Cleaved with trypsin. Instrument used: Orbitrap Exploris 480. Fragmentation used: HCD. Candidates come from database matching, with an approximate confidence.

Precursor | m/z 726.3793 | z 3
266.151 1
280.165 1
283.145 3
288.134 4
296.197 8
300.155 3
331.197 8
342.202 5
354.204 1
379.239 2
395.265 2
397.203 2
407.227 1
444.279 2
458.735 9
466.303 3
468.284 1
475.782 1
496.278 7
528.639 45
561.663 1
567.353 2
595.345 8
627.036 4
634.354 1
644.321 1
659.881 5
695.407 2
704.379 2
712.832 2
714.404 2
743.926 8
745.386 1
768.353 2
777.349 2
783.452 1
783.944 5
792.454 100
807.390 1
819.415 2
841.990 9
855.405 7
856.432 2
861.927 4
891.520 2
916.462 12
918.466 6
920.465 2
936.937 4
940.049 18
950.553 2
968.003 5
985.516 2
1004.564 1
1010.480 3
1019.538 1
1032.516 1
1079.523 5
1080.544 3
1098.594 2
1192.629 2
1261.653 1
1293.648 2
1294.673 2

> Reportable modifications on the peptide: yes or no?
No modification to report.

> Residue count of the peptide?
19 residues.

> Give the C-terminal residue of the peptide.
K = lysine.

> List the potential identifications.
LEVLGDEKTLYPDVEETVK (confident)

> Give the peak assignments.
y6 (704.379), y7 (819.415), y8 (916.462), y8²⁺ (458.735), y9 (1079.523), y10 (1192.629), y11 (1293.648), y15²⁺ (861.927), y16²⁺ (918.466), y17²⁺ (968.003), y18²⁺ (1032.516), b3 (342.202), b9 (985.516), b10 (1098.594), b11 (1261.653)
Probable co-eluting peptide: VAEPVVPPAPSAIPPGLRPSAR (3+, m/z 726.75): b3 (300.155), b5 (496.278), b6 (595.345), y9 (950.553)